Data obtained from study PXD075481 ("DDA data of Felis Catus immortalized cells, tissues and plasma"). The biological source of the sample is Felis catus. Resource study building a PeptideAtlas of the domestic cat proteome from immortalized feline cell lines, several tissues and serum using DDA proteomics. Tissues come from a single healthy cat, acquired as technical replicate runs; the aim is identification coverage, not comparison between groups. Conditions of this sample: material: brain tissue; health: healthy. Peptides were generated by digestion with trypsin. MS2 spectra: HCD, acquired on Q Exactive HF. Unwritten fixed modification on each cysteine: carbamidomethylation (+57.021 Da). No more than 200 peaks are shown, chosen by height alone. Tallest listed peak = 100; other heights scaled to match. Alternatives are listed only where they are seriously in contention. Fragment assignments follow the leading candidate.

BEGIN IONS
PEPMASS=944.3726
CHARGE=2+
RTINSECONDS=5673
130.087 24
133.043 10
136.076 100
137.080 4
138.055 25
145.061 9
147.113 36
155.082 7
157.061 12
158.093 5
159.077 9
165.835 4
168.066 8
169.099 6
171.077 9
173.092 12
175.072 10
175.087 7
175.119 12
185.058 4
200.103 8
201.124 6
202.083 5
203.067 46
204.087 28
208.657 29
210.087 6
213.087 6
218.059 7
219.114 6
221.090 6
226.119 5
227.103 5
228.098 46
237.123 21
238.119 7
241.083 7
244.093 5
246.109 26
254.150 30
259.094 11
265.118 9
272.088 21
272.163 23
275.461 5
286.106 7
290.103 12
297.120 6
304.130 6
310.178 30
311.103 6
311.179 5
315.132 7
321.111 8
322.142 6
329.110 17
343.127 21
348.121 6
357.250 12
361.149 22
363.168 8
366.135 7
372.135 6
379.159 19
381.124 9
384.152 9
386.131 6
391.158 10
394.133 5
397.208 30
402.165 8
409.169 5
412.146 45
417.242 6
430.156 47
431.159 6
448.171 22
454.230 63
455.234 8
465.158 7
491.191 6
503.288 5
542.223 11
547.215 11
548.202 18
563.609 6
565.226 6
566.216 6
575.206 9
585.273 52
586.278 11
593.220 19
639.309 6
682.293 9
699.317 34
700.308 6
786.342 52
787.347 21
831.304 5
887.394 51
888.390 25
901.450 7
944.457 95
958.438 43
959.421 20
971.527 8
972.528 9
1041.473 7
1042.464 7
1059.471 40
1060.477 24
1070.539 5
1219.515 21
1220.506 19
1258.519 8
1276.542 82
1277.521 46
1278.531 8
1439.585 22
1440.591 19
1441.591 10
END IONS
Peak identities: 136.08 Y immonium, 1276.54 y12, 454.23 y4, 585.27 y5, 786.34 y7, 887.39 y8, 430.16 b5-H2O, 228.10 int SGT-H2O, 203.07 b2, 958.44 y9, 1059.47 y10, 147.11 y1, 699.32 y6, 310.18 y2, 397.21 y3, 246.11 int SGT, 888.39 y8+i, 1060.48 y10+i, 130.09 y1-NH3, 448.17 b5, 1439.59 y13, 237.12 int TY-CO, 272.09 b3-H2O, 787.35 y7+i, 1219.52 y11, 1440.59 y13+i, 593.22 b6-H2O, 329.11 b4-H2O, 173.09 int TA, 290.10 b3, 586.28 y5+i, 175.07 a2, 133.04 C(cam) immonium, 1441.59 y13+2i, 145.06 int SG, 159.08 int GT, 682.29 y6-NH3, 265.12 int TY, 381.12 int YGC, 1258.52 y12-H2O, 455.23 y4+i, 1042.46 y10-NH3, 218.06 int GC, 155.08 int TA-H2O, 1041.47 y10-H2O, 304.13 int GTY-H2O, 431.16 b5-H2O+i, 322.14 int GTY, 311.18 y2+i, 202.08 int SN, 137.08 Y immonium+i, 185.06 b2-H2O
Best candidate: SDSGTYGCTATSNMGSYK selected as M+1
Match probability: 0.90
Modified residues: only the fixed ones | Chemical formula: C75H115N21O32S2 | Explained intensity: 60% | Residues whose order the peaks leave open: S1-D2, G4-T5